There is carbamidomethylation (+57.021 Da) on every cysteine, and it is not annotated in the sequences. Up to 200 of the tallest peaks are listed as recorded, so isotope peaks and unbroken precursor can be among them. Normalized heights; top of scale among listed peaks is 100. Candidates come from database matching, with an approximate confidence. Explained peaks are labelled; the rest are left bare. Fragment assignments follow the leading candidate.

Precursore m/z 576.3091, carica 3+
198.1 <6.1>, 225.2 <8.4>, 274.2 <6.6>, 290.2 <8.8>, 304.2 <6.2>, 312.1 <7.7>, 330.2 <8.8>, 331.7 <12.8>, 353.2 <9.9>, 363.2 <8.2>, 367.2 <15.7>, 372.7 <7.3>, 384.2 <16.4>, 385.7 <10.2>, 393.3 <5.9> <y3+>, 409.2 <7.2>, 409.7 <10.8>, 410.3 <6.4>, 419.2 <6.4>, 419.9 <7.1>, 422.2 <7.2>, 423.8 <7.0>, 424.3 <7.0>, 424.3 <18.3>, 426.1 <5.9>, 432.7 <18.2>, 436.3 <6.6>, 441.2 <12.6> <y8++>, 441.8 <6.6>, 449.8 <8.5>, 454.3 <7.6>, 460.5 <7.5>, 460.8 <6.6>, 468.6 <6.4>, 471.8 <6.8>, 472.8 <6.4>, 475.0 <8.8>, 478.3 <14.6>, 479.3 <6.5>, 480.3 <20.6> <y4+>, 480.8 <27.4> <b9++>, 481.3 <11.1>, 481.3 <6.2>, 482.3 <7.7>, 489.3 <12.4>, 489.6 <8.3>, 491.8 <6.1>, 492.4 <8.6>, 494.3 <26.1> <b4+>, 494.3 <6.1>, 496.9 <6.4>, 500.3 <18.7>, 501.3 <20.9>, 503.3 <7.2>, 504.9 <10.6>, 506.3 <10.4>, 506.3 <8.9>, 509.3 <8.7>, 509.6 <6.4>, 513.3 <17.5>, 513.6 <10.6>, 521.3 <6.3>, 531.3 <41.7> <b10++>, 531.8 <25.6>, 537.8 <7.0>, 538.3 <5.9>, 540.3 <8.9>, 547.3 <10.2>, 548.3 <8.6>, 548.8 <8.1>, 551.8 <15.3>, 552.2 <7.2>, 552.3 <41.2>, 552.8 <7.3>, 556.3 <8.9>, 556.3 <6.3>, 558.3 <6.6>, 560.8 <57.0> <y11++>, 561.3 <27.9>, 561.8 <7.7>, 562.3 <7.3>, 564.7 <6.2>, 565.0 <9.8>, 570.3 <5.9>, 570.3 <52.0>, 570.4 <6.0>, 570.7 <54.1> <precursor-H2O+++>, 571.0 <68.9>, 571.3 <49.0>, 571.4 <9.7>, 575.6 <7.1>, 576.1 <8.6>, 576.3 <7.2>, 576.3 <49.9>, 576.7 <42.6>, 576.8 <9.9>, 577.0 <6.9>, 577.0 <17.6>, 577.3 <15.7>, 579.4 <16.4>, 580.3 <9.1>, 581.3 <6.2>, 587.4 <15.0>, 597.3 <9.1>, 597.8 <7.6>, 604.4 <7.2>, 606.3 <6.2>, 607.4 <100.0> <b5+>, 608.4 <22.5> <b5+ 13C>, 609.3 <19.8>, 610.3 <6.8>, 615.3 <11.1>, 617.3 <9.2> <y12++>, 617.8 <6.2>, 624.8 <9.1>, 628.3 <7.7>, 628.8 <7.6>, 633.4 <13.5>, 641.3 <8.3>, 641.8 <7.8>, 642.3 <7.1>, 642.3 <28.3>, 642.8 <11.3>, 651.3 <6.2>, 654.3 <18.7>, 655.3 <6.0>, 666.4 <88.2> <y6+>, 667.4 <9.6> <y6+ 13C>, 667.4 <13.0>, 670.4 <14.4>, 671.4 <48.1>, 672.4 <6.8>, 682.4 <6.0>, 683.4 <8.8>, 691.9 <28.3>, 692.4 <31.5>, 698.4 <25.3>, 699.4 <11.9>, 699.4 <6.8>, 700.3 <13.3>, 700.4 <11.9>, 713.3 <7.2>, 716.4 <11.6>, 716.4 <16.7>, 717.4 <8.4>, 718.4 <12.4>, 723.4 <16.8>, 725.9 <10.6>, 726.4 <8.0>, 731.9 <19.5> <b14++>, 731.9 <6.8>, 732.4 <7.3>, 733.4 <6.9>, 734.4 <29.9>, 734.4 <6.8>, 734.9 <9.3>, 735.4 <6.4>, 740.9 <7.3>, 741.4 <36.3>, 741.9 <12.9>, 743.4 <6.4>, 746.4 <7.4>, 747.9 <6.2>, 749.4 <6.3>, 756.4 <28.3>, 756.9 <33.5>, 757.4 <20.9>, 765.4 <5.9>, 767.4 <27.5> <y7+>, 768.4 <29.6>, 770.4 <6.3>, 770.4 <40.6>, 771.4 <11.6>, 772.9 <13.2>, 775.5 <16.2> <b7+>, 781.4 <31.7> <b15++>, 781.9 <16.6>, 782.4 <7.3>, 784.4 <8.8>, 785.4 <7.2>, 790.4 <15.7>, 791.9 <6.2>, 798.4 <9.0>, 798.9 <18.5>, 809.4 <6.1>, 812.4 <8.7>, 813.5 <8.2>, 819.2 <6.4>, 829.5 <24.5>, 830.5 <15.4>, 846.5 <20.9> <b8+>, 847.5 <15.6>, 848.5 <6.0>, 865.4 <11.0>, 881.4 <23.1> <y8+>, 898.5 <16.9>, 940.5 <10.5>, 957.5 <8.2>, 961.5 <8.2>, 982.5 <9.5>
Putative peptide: DKHLIPAANTGESKVF
Confidence: 99%
Modified residues: none; Elemental formula: C77H123N21O24; Calculated monoisotopic mass: 1725.9050 Da; Matched intensity: 21%; Source protein: 14-3-3 protein epsilon (YWHAE, P62258); Protein's organism: Homo sapiens; Stretches of unproven order: D1-L4, P6-A7, G11-E12

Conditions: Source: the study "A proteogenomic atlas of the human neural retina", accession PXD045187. This one is from Homo sapiens. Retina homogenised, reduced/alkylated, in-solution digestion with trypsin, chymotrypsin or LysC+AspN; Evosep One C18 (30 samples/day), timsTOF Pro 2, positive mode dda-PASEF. Sample conditions: material: neural retina; clinical group: healthy (no visual impairment). Cleaved with chymotrypsin. Instrument = timsTOF Pro 2. Fragment m/z values are accurate only to about 0.5.